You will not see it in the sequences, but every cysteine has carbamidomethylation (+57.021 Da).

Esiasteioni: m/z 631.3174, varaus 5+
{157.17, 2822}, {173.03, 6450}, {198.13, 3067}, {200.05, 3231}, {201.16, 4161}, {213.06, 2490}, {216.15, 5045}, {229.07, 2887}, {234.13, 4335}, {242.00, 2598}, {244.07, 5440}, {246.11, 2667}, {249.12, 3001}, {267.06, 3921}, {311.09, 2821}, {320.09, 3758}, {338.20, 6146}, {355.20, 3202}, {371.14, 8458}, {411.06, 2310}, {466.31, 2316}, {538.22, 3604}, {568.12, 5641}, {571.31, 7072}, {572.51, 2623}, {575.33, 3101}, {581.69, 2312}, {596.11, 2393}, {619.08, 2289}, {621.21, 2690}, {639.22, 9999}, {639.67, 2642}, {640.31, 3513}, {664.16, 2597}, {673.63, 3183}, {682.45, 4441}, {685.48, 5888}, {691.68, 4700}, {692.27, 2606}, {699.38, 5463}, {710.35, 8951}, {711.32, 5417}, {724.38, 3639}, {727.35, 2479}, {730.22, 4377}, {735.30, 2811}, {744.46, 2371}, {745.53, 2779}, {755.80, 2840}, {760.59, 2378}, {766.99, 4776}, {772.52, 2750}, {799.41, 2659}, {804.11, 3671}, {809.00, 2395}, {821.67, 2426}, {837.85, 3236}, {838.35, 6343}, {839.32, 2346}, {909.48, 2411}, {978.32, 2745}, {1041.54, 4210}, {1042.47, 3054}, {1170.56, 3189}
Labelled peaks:
ion	m/z
y2 +SK	234.13
y3 +H	371.14
y5 +SL	571.31
y6 +Q	699.38
y9 +NEV	1041.54
y10 +E	1170.56
y18+++	691.68
y20+++ +QD	772.52
b2 +TA	173.03
b5 +EHE	568.12
b6 +A	639.22
b6++	320.09
b7 +A	710.35
b8 +Q	838.35
b17+++	619.08
y4-H2O	466.31
y8-H2O	909.48
y14-H2O++	799.41
b6-H2O	621.21
b7-H2O	692.27
b14-H2O++	760.59
b7 isotope	711.32
b8 isotope	839.32
y9 isotope	1042.47
Assignment: TAEHEAAQQDLQSKFVAKENEVQSLHSK (firm)
Mods: none | Formula: C134H214N40O48 | Backbone bonds with an ion: 13 of 27 | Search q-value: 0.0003 | Protein: Kinectin (KTN1, Q86UP2) | Measured neutral mass: 3151.551 Da | Stretches of unproven order: T1-A2, E3-E5, Q9-D10, L11-A17, N20-V22, S24-L25, S27-K28

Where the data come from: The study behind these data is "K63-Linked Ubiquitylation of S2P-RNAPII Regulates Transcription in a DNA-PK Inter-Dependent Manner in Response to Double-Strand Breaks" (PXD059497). Species: Homo sapiens. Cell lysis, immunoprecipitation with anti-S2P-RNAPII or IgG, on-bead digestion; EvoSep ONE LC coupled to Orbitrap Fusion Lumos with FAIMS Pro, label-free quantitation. The sample: strain: U2OS; material: cell lysate immunoprecipitate; treatment: neocarzinostatin; time: 2 h; antibody: S2P-RNAPII; extract: immunoprecipitation, on-bead digestion. The digestion used trypsin. Spectra were acquired by HCD fragmentation; the instrument was Orbitrap Fusion Lumos. The fragment scans are low resolution (about ±0.5 m/z).